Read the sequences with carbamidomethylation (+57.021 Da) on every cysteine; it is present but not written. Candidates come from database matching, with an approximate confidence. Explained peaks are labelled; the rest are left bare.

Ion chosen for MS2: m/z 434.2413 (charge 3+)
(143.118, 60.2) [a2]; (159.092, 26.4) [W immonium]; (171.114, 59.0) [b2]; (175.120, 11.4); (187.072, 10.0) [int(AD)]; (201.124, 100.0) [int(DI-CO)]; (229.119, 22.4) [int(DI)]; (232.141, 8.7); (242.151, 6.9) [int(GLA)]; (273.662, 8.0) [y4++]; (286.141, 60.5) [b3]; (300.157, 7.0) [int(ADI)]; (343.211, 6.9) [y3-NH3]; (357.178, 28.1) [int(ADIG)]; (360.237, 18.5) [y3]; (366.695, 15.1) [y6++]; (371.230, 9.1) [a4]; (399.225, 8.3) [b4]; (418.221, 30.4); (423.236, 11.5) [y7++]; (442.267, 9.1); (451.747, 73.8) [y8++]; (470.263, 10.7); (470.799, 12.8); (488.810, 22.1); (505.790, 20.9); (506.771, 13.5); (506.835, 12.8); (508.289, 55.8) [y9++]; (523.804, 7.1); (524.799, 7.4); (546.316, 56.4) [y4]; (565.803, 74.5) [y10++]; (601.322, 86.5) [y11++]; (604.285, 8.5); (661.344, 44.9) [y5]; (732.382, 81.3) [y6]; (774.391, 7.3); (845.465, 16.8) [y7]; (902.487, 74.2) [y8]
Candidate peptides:
#1 VADIGLADWGRK [0.99]
Modified residues: none | Chemical formula: C58H93N17O17 | Precursor error: +6.6 ppm | Matched intensity: 85% | Source protein: Adenosylhomocysteinase (MGAL_10B091492, A0A8B6DSL8) | Measured neutral mass: 1299.702 Da | Residues whose order the peaks leave open: G10-K12

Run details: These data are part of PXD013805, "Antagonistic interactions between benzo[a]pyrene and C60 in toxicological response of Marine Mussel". The sample was sourced from Mytilus galloprovincialis. Cleavage enzyme: trypsin. MS instrument: LTQ Orbitrap Velos.